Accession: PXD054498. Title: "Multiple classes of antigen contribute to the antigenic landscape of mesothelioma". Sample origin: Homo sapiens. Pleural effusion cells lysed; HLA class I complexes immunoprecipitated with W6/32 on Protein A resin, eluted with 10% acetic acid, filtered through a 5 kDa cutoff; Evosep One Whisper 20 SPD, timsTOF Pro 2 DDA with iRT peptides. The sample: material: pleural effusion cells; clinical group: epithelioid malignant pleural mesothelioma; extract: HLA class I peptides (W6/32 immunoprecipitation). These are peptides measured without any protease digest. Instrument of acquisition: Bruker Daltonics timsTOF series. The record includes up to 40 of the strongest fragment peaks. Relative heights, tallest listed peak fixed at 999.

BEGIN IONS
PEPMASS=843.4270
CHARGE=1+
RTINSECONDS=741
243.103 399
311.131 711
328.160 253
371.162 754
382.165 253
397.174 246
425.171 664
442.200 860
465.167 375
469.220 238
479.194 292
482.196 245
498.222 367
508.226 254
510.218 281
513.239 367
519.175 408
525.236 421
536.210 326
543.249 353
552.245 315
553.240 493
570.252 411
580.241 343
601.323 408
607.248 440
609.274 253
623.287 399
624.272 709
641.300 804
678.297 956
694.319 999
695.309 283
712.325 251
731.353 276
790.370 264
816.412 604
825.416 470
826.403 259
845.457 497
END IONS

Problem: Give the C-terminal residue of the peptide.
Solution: Leucine or isoleucine (L/I)

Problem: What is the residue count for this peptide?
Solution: Its length is 9 residues.

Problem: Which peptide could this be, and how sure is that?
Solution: NQQAGAAAL (0.99)

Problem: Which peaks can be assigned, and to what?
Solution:
| m/z | ion |
|---|---|
| 601.323 | y7 |
| 243.103 | b2 +NQ |
| 371.162 | b3 +Q |
| 442.200 | b4 +A |
| 570.252 | b6 +GA |
| 641.300 | b7 +A |
| 712.325 | b8 +A |
| 425.171 | b4-NH3 |
| 482.196 | b5-NH3 |
| 552.245 | b6-H2O |
| 553.240 | b6-NH3 |
| 623.287 | b7-H2O |
| 624.272 | b7-NH3 |
| 694.319 | b8-H2O |
| 695.309 | b8-NH3 |
| 825.416 | prec-H2O |
| 826.403 | prec-NH3 |
| 328.160 | internal-QQA |

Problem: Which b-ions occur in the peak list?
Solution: b2, b3, b4, b6, b7 and b8.

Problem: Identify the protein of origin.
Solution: Anaphase-promoting complex subunit 4 (ANAPC4, Q9UJX5), residues 783 to 791.

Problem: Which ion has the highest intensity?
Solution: m/z 694.319 is identified as b8-H2O, representing the first 8 residues (NQQAGAAA), charge 1+ after loss of water.

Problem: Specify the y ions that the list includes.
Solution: y7.